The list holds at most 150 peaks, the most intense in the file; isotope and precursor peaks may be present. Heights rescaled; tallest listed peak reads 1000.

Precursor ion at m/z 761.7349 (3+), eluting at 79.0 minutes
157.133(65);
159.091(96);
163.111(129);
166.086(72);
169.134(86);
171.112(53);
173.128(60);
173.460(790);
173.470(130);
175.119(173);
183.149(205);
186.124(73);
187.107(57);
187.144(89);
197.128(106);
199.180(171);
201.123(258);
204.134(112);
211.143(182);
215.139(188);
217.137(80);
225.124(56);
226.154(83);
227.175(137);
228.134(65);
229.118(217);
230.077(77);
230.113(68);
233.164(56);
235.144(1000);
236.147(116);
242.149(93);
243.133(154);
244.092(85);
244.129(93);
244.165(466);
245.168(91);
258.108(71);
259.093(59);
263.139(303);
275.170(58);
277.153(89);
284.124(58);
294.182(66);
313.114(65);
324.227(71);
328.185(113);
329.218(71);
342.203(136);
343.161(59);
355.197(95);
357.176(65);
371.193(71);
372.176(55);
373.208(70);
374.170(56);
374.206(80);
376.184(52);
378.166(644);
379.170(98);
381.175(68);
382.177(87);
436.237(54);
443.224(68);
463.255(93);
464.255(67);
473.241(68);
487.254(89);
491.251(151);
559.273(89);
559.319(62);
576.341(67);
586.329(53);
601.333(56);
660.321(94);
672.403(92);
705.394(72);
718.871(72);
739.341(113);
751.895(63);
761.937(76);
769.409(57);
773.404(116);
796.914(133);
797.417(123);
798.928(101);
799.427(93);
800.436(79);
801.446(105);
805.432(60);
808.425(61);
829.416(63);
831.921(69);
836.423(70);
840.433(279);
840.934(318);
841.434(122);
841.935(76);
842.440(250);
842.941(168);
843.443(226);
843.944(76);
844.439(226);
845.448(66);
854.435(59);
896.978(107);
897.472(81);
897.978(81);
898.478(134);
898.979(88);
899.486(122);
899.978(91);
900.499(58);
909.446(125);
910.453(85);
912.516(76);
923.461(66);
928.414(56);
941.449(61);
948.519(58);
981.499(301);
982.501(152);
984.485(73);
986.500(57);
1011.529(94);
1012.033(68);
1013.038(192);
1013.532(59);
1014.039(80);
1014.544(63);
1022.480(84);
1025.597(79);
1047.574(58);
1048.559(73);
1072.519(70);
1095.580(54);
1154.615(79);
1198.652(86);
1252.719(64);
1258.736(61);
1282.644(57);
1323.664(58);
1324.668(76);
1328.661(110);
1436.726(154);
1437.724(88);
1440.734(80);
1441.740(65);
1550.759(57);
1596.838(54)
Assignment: YVDLLSGVIDNIHALTGEEPK, 99%
Molecular formula: C102H163N25O34
Bond coverage: 13 of 20
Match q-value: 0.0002
Neutral mass: 2282.183 Da
Residues the ladder does not order: Y1-V2, G7-V8, D10-I12, H13-A14, G17-E18, P20-K21
What each peak is:
- 235.144: a2
- 378.166: b3
- 244.165: y2
- 840.934: y16++ M+1
- 263.139: b2
- 981.499: y9
- 840.433: y16++
- 1436.726: y13
- 982.501: y9 M+1
- 491.251: b4
- 342.203: internal DLL
- 898.478: y17++ M+3
- 796.914: y15++
- 797.417: y15++ M+1
- 841.434: y16++ M+2
- 236.147: a2 M+1
- 773.404: y7
- 328.185: internal VDL
- 896.978: y17++
- 379.170: b3 M+1
- 355.197: y3-H2O
- 660.321: y6
- 463.255: a4
- 244.129: internal SGV
- 245.168: y2 M+1
- 559.273: y5
- 1437.724: y13 M+1
- 226.154: y2-H2O
- 897.978: y17++ M+2
- 897.472: y17++ M+1
- 841.935: y16++ M+3
- 1324.668: y12 M+1
- 718.871: y13++
- 373.208: y3
- 831.921: y16-NH3++
- 473.241: b4-H2O
- 343.161: internal IDN
- 1323.664: y12
- 187.107: y3++
- 586.329: b5-H2O

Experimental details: Protein cleavage by trypsin. Instrument: Orbitrap Fusion; fragmentation: HCD.